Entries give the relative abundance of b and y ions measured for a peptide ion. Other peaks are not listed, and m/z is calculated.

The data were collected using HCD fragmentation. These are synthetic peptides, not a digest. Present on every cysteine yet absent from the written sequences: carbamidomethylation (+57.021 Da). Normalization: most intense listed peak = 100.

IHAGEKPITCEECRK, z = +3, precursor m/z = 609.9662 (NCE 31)
147.113 Th / 3 <y(1)>
251.150 Th / 67 <b(2)>
303.214 Th / 1 <y(2)>
322.187 Th / 14 <b(3)>
367.203 Th / 3 <b(7)^2+>
379.209 Th / 1 <b(4)>
423.745 Th / 3 <b(8)^2+>
441.184 Th / 2 <y(6)^2+>
463.245 Th / 7 <y(3)>
474.269 Th / 1 <b(9)^2+>
491.708 Th / 6 <y(7)^2+>
508.251 Th / 4 <b(5)>
548.250 Th / 1 <y(8)^2+>
592.287 Th / 5 <y(4)>
596.776 Th / 14 <y(9)^2+>
618.806 Th / 1 <b(11)^2+>
636.346 Th / 3 <b(6)>
660.824 Th / 11 <y(10)^2+>
683.327 Th / 1 <b(12)^2+>
721.330 Th / 6 <y(5)>
725.345 Th / 11 <y(11)^2+>
733.399 Th / 1 <b(7)>
753.856 Th / 28 <y(12)^2+>
789.374 Th / 100 <y(13)^2+>
846.483 Th / 1 <b(8)>
857.904 Th / 5 <y(14)^2+>
881.360 Th / 12 <y(6)>
982.408 Th / 16 <y(7)>
1095.492 Th / 3 <y(8)>
1192.545 Th / 30 <y(9)>

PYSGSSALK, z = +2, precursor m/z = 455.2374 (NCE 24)
147.113 Th / 14 <y(1)>
260.197 Th / 3 <y(2)>
261.123 Th / 31 <b(2)>
331.234 Th / 2 <y(3)>
348.155 Th / 7 <b(3)>
406.711 Th / 3 <y(8)^2+>
562.320 Th / 9 <y(6)>
649.352 Th / 100 <y(7)>
763.362 Th / 4 <b(8)>
812.415 Th / 52 <y(8)>

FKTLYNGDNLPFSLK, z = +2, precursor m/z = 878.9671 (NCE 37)
147.113 Th / 34 <y(1)>
260.197 Th / 7 <y(2)>
276.171 Th / 44 <b(2)>
347.229 Th / 26 <y(3)>
377.218 Th / 21 <b(3)>
494.297 Th / 6 <y(4)>
591.350 Th / 100 <y(5)>
818.477 Th / 11 <y(7)>
990.525 Th / 15 <y(9)>
1104.568 Th / 17 <y(10)>
1267.632 Th / 14 <y(11)>
1380.716 Th / 5 <y(12)>
1481.763 Th / 4 <y(13)>

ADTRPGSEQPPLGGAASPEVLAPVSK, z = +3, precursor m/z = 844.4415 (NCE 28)
147.113 Th / 5 <y(1)>
234.145 Th / 6 <y(2)>
343.167 Th / 4 <b(7)^2+>
430.266 Th / 13 <y(4)>
444.220 Th / 4 <b(4)>
470.279 Th / 7 <y(9)^2+>
471.717 Th / 4 <b(9)^2+>
501.303 Th / 6 <y(5)>
513.795 Th / 2 <y(10)^2+>
520.244 Th / 5 <b(10)^2+>
568.770 Th / 5 <b(11)^2+>
625.312 Th / 5 <b(12)^2+>
653.823 Th / 7 <b(13)^2+>
682.334 Th / 5 <b(14)^2+>
717.852 Th / 6 <b(15)^2+>
753.371 Th / 8 <b(16)^2+>
795.448 Th / 26 <y(17)^2+>
796.887 Th / 6 <b(17)^2+>
814.369 Th / 5 <b(8)>
845.413 Th / 100 <b(18)^2+>
909.935 Th / 3 <b(19)^2+>
939.551 Th / 15 <y(9)>
942.428 Th / 28 <b(9)>
967.515 Th / 4 <y(20)^2+>
1026.583 Th / 7 <y(10)>
1097.620 Th / 4 <y(11)>
1225.679 Th / 3 <y(13)>
1282.700 Th / 4 <y(14)>
1592.766 Th / 3 <b(17)>

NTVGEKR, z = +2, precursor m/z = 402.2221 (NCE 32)
175.119 Th / 32 <y(1)>
216.098 Th / 24 <b(2)>
245.143 Th / 4 <y(4)^2+>
294.677 Th / 13 <y(5)^2+>
303.214 Th / 36 <y(2)>
315.166 Th / 4 <b(3)>
345.201 Th / 11 <y(6)^2+>
432.257 Th / 5 <y(3)>
489.278 Th / 100 <y(4)>
588.346 Th / 75 <y(5)>
689.394 Th / 12 <y(6)>

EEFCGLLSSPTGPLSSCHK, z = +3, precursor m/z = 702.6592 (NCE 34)
147.113 Th / 16 <y(1)>
259.092 Th / 42 <b(2)>
284.172 Th / 10 <y(2)>
406.161 Th / 4 <b(3)>
414.705 Th / 16 <y(7)^2+>
443.216 Th / 15 <y(8)^2+>
444.202 Th / 12 <y(3)>
493.740 Th / 9 <y(9)^2+>
531.234 Th / 20 <y(4)>
542.266 Th / 100 <y(10)^2+>
585.782 Th / 26 <y(11)^2+>
618.266 Th / 45 <y(5)>
629.298 Th / 14 <y(12)^2+>
685.840 Th / 11 <y(13)^2+>
731.350 Th / 16 <y(6)>
736.297 Th / 14 <b(6)>
770.893 Th / 12 <y(15)^2+>
828.403 Th / 52 <y(7)>
850.908 Th / 7 <y(16)^2+>
885.425 Th / 71 <y(8)>
986.472 Th / 40 <y(9)>
1083.525 Th / 73 <y(10)>
1170.557 Th / 24 <y(11)>
1257.589 Th / 33 <y(12)>
1370.673 Th / 8 <y(13)>

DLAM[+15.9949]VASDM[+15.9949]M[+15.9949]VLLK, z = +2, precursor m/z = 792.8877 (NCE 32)
147.113 Th / 30 <y(1)>
229.118 Th / 65 <b(2)>
260.197 Th / 23 <y(2)>
300.155 Th / 100 <b(3)>
373.281 Th / 23 <y(3)>
447.191 Th / 82 <b(4)>
472.349 Th / 9 <y(4)>
546.259 Th / 17 <b(5)>
569.796 Th / 2 <y(10)^2+>
617.296 Th / 7 <b(6)>
619.385 Th / 6 <y(5)>
643.314 Th / 5 <y(11)^2+>
766.420 Th / 11 <y(6)>
819.355 Th / 2 <b(8)>
881.447 Th / 11 <y(7)>
966.391 Th / 4 <b(9)>
968.479 Th / 55 <y(8)>
1039.516 Th / 80 <y(9)>
1138.585 Th / 35 <y(10)>
1212.495 Th / 2 <b(11)>
1285.620 Th / 5 <y(11)>
1356.657 Th / 2 <y(12)>

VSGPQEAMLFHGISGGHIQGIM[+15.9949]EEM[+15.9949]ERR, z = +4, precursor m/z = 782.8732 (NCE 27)
166.114 Th / 18 <y(2)^2+>
175.119 Th / 35 <y(1)>
187.108 Th / 73 <b(2)>
203.104 Th / 9 <y(4)^3+>
244.129 Th / 15 <b(3)>
469.241 Th / 10 <b(5)>
587.938 Th / 9 <y(15)^3+>
598.283 Th / 16 <b(6)>
627.800 Th / 10 <b(12)^2+>
669.320 Th / 19 <b(7)>
690.327 Th / 67 <y(18)^3+>
712.337 Th / 11 <y(11)^2+>
739.349 Th / 59 <y(19)^3+>
755.370 Th / 36 <b(22)^3+>
756.369 Th / 43 <b(15)^2+>
777.044 Th / 78 <y(20)^3+>
820.724 Th / 38 <y(21)^3+>
837.888 Th / 16 <y(14)^2+>
844.403 Th / 100 <y(22)^3+>
881.404 Th / 76 <y(15)^2+>
930.104 Th / 33 <y(24)^3+>
962.455 Th / 49 <y(25)^3+>
966.457 Th / 72 <y(17)^2+>
981.462 Th / 85 <y(26)^3+>
1010.472 Th / 45 <y(27)^3+>
1034.986 Th / 27 <y(18)^2+>

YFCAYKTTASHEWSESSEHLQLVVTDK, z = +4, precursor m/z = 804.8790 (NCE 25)
147.113 Th / 35 <y(1)>
262.140 Th / 14 <y(2)>
311.139 Th / 32 <b(2)>
363.187 Th / 29 <y(3)>
462.256 Th / 26 <y(4)>
471.170 Th / 20 <b(3)>
526.809 Th / 19 <y(9)^2+>
561.324 Th / 19 <y(5)>
665.798 Th / 11 <b(11)^2+>
674.408 Th / 29 <y(6)>
675.329 Th / 27 <y(17)^3+>
678.362 Th / 13 <y(12)^2+>
704.340 Th / 17 <y(18)^3+>
730.319 Th / 56 <b(12)^2+>
767.988 Th / 41 <b(19)^3+>
786.399 Th / 67 <y(14)^2+>
802.467 Th / 31 <y(7)>
838.082 Th / 19 <y(22)^3+>
848.369 Th / 40 <b(21)^3+>
879.439 Th / 78 <y(15)^2+>
886.064 Th / 22 <b(22)^3+>
892.436 Th / 29 <y(23)^3+>
915.551 Th / 23 <y(8)>
916.115 Th / 34 <y(24)^3+>
919.087 Th / 22 <b(23)^3+>
943.960 Th / 44 <y(16)^2+>
969.459 Th / 100 <y(25)^3+>
1018.482 Th / 14 <y(26)^3+>
1082.949 Th / 21 <b(18)^2+>

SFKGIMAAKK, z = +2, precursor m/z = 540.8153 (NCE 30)
147.113 Th / 54 <y(1)>
235.108 Th / 11 <b(2)>
275.208 Th / 14 <y(2)>
363.203 Th / 5 <b(3)>
417.282 Th / 11 <y(4)>
420.224 Th / 13 <b(4)>
423.765 Th / 87 <y(8)^2+>
497.299 Th / 13 <y(9)^2+>
533.308 Th / 10 <b(5)>
548.323 Th / 20 <y(5)>
661.407 Th / 11 <y(6)>
718.428 Th / 100 <y(7)>
735.386 Th / 9 <b(7)>
806.423 Th / 15 <b(8)>
846.523 Th / 40 <y(8)>
934.518 Th / 12 <b(9)>

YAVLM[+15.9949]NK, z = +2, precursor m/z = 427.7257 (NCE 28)
147.113 Th / 2 <y(1)>
235.108 Th / 68 <b(2)>
261.156 Th / 16 <y(2)>
310.675 Th / 6 <y(5)^2+>
334.176 Th / 7 <b(3)>
346.194 Th / 1 <y(6)^2+>
408.191 Th / 28 <y(3)>
447.260 Th / 1 <b(4)>
521.275 Th / 57 <y(4)>
620.344 Th / 100 <y(5)>
691.381 Th / 57 <y(6)>

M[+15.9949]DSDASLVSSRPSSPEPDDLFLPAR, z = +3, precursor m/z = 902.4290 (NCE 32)
175.119 Th / 10 <y(1)>
263.070 Th / 58 <b(2)>
343.209 Th / 20 <y(3)>
350.102 Th / 16 <b(3)>
456.293 Th / 11 <y(4)>
465.129 Th / 26 <b(4)>
522.280 Th / 8 <y(9)^2+>
536.166 Th / 13 <b(5)>
603.361 Th / 13 <y(5)>
623.198 Th / 6 <b(6)>
635.327 Th / 2 <y(11)^2+>
716.445 Th / 45 <y(6)>
736.282 Th / 4 <b(7)>
770.886 Th / 4 <y(14)^2+>
831.472 Th / 28 <y(7)>
835.350 Th / 2 <b(8)>
848.936 Th / 8 <y(15)^2+>
892.452 Th / 23 <y(16)^2+>
935.968 Th / 99 <y(17)^2+>
946.499 Th / 5 <y(8)>
985.503 Th / 98 <y(18)^2+>
1042.045 Th / 57 <y(19)^2+>
1043.552 Th / 43 <y(9)>
1085.561 Th / 100 <y(20)^2+>
1121.079 Th / 54 <y(21)^2+>
1165.515 Th / 2 <b(11)>
1172.595 Th / 3 <y(10)>
1178.593 Th / 37 <y(22)^2+>
1222.109 Th / 39 <y(23)^2+>
1269.647 Th / 12 <y(11)>
1279.622 Th / 13 <y(24)^2+>
1349.600 Th / 1 <b(13)>
1356.679 Th / 2 <y(12)>
1436.632 Th / 2 <b(14)>
1540.764 Th / 12 <y(14)>